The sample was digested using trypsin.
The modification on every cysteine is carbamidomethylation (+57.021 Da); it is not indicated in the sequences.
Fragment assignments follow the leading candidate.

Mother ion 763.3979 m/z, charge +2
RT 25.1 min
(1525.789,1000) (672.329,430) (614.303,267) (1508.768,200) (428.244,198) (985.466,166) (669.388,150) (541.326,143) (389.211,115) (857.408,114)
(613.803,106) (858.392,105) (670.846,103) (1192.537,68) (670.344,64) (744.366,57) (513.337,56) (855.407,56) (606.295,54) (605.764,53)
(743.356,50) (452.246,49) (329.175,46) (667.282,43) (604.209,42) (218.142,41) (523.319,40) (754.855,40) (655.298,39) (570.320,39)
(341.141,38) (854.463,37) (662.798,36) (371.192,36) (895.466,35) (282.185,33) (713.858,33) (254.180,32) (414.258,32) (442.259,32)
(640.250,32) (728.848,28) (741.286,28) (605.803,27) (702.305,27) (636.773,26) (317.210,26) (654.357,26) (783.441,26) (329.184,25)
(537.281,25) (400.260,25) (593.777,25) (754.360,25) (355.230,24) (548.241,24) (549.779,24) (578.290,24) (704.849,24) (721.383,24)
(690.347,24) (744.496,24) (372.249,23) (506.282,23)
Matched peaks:
* 282.185 = b3-H2O
* 341.141 = GPEG internal
* 355.230 = IQL internal
* 389.211 = y4
* 428.244 = b4
* 442.259 = SIQL internal
* 513.337 = a5
* 523.319 = b5-H2O
* 541.326 = b5
* 549.779 = y11(2+)
* 613.803 = y12(2+)
* 655.298 = y7-NH3
* 669.388 = b6
* 670.344 = y13(2+)
* 670.846 = y13(2+) isotope
* 672.329 = y7
* 704.849 = y14-H2O(2+)
* 713.858 = y14(2+)
* 743.356 = y8
* 783.441 = b7
* 854.463 = b8
* 857.408 = y9
* 985.466 = y10
* 1525.789 = precursor
Sequences that fit:
  VSIQLQNAGPEGNAK (0.99)
PTMs: none
Molecular formula: C64H108N20O23
Mass error: -5.5 ppm
Explained intensity: 62%
Bond coverage: 9 of 14
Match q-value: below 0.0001
Measured neutral mass: 1524.781 Da
Stretches of unproven order: G9-E11, G12-K15